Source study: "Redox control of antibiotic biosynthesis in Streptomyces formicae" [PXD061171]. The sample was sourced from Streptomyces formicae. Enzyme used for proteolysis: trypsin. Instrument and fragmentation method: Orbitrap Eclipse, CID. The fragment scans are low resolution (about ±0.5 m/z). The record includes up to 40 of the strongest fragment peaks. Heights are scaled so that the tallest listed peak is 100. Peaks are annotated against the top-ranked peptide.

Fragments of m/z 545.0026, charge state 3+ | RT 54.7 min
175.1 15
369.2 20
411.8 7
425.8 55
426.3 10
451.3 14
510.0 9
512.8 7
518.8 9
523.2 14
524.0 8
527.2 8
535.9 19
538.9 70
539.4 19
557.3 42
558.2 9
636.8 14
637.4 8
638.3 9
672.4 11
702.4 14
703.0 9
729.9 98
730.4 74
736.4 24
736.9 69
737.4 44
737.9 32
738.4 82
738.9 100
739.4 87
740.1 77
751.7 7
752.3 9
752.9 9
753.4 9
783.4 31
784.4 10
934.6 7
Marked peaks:
m/z 175.1: y1
m/z 369.2: b1^2+
m/z 425.8: b2^2+
m/z 538.9: b4^2+
m/z 557.3: y5
m/z 558.2: y5 isotope
m/z 636.8: b6^2+
m/z 672.4: b7^2+
m/z 729.9: b8^2+
m/z 737.4: b1
m/z 783.4: y7
m/z 784.4: y7 isotope
Peptide: [+304.2071]-K[+304.2071]LPEPVADR, 0.99
Calculated monoisotopic mass: 1631.9856 Da
Error: +0.2 ppm
Matched intensity: 36%
Protein: Lauroyl (KY5_1310c, A0A291Q493)
Protein's organism: Streptomyces formicae
Measured neutral mass: 1631.986 Da
Order not fixed by the main ion series: P3-E4, P5-V6